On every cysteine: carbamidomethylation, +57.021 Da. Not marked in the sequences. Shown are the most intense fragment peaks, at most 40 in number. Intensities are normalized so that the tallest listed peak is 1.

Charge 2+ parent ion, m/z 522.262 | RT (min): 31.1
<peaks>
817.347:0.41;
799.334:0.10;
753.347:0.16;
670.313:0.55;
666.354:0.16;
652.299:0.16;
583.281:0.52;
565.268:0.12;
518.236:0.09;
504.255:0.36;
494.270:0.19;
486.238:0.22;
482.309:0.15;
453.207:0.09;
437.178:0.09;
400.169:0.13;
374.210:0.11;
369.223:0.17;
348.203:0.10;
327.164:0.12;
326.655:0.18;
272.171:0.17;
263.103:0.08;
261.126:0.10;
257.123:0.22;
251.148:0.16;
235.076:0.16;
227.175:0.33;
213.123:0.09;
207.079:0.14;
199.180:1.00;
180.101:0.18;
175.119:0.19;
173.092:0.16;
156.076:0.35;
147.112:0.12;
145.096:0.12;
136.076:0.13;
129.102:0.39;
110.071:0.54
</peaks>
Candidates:
#1 LLM(+15.99)SPTQTH - confident, 99%
Mods: oxidation on M3
Molecular formula: C44H74N12O15S
Theoretical neutral mass: 1042.5117 Da
Bond coverage: 5 of 8
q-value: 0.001
Protein's organism: Mus musculus
Stretches of unproven order: P5-Q7
Peak labels:
- H immonium, 110.071
- y1, 156.076
- a2, 199.180
- M(+15.99)S-CO internal, 207.079
- b2, 227.175
- M(+15.99)S internal, 235.076
- y2, 257.123
- LM(+15.99) internal, 261.126
- y6-H2O++, 326.655
- PTQ internal, 327.164
- b3, 374.210
- y7-H2O++, 400.169
- y5-H2O, 565.268
- y5, 583.281
- y6-H2O, 652.299
- y6, 670.313
- y7-CH4SO, 753.347
- y7-H2O, 799.334
- y7, 817.347

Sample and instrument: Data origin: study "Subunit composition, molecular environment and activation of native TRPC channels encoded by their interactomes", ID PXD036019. Species listed for the study: Mus musculus and Rattus norvegicus. Conditions of this sample: material: brain plasma membrane-enriched fraction; genotype: TRPC1 knockout; treatment: affinity purification with anti-TRPC1 antibodies (1A+1B); extract: solubilised in ComplexioLyte CL-91. Proteins were subjected to digestion with trypsin.